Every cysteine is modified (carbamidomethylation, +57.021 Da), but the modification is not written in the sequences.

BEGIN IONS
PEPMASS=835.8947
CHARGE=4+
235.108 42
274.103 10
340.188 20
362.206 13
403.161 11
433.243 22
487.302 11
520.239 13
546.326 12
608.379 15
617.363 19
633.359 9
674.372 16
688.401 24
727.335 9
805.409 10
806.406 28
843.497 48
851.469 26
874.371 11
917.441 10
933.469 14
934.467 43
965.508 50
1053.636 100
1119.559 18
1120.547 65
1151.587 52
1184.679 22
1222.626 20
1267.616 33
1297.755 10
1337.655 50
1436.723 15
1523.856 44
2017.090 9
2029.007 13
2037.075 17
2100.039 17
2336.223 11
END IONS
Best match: QGAGDQGLM[Oxidation]FGYACDETPELMPLPIHLAHR, 0.90
Modified residues: oxidation on M9
Elemental formula: C145H222N40O45S3
Cleavages seen: 10 of 29
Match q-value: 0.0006
Protein match: S-adenosylmethionine synthase (metK, A0ABY3ZBU8)
Species: Streptomyces rimosus
Observed mass: 3339.550 Da
Stretches of unproven order: Q1-L8, F10-Y12, C14-T17, P18-E19, P22-L23, P24-I25, H26-R30
Peak assignments: y5 (633.359) | y7 +PI (843.497) | y9 +PL (1053.636) | y10 +M (1184.679) | y11 +L (1297.755) | y13 +PE (1523.856) | y17 (2029.007) | y18 +A (2100.039) | b8 (727.335) | b9 +M[Oxidation] (874.371) | int(PEL) (340.188)

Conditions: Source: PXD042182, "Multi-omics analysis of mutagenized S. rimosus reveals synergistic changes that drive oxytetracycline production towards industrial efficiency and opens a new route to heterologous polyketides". Sample: Streptomyces rimosus subsp. rimosus. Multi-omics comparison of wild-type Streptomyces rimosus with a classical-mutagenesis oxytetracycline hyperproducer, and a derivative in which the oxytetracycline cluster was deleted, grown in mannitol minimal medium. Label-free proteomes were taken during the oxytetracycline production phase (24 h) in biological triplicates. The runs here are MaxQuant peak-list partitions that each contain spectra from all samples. Conditions of this sample: material: cells. The proteins had been digested by trypsin. The mass spectrometer was Q Exactive HF. Fragment m/z values are singly charged equivalents where a charge could be assigned, and as recorded otherwise.